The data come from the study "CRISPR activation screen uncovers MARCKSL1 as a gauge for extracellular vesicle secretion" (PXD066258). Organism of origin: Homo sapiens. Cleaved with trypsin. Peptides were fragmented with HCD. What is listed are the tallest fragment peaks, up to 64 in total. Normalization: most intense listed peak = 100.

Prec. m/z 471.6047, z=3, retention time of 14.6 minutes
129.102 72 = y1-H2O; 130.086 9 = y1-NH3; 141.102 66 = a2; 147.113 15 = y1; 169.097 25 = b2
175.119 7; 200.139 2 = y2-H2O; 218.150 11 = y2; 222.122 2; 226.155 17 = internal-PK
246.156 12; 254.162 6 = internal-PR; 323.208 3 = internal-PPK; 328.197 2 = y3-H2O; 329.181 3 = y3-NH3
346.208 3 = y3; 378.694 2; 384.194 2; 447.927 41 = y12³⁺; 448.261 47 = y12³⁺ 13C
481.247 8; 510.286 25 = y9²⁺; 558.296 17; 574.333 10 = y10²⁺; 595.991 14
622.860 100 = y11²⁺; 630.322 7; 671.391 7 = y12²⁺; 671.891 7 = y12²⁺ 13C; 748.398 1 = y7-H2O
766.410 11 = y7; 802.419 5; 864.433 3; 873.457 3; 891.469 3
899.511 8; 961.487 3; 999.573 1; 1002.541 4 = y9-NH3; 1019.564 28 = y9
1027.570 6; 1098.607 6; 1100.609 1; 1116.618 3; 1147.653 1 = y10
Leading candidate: APPKPRPPPEQAK
Conf.: 99%
Molecular formula: C64H105N19O17
Theoretical neutral mass: 1411.7936 Da
Precursor error: -0.9 ppm
Bond coverage: 8 of 12
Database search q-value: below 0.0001